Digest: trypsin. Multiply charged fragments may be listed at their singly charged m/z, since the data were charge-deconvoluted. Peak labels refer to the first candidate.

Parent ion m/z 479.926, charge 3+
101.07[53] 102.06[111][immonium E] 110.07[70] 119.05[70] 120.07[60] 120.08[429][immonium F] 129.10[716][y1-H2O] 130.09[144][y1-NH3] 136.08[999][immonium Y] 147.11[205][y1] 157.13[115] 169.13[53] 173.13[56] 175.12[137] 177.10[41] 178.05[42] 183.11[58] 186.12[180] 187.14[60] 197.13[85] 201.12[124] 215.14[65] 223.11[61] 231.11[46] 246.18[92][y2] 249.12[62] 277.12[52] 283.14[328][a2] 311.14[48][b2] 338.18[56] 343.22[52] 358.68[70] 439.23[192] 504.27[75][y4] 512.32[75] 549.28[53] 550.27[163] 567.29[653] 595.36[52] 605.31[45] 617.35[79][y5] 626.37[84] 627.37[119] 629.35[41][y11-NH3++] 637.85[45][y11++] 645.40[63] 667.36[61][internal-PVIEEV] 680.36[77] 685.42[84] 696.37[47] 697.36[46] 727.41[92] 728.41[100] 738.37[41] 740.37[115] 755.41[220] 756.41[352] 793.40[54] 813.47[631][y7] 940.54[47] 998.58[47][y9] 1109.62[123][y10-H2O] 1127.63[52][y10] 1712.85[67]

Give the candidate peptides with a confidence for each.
{"YFEGKPVIEEVK": "near certain"}